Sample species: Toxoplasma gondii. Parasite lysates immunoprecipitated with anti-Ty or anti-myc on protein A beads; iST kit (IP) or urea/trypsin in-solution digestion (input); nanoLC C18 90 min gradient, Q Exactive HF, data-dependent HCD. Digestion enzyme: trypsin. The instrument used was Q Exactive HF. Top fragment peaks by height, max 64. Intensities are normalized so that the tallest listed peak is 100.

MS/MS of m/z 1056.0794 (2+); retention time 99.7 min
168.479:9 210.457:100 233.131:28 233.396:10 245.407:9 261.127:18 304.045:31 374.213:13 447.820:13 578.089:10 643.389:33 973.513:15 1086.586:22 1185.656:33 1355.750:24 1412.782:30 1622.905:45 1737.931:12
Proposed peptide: M[Oxidation]LLDPLGGIVLTNDGNAILR, 0.90
Modified residues: oxidation on M1 | Elemental formula: C92H159N25O29S | Explained intensity: 60% | Backbone bonds with an ion: 9 of 19 | Protein match: T-complex protein 1 subunit gamma (TGME49_205440, S8GDS3) | Protein's organism: Toxoplasma gondii | Order taken from the database: M1-L2, P5-L6, G8-I9, T12-D14, G15-R20
Marked peaks: [(233.131, "a(2)"), (261.127, "b(2)"), (374.213, "b(3)"), (643.389, "y(6)"), (973.513, "y(9)"), (1086.586, "y(10)"), (1185.656, "y(11)"), (1355.750, "y(13)"), (1412.782, "y(14)"), (1622.905, "y(16)"), (1737.931, "y(17)")]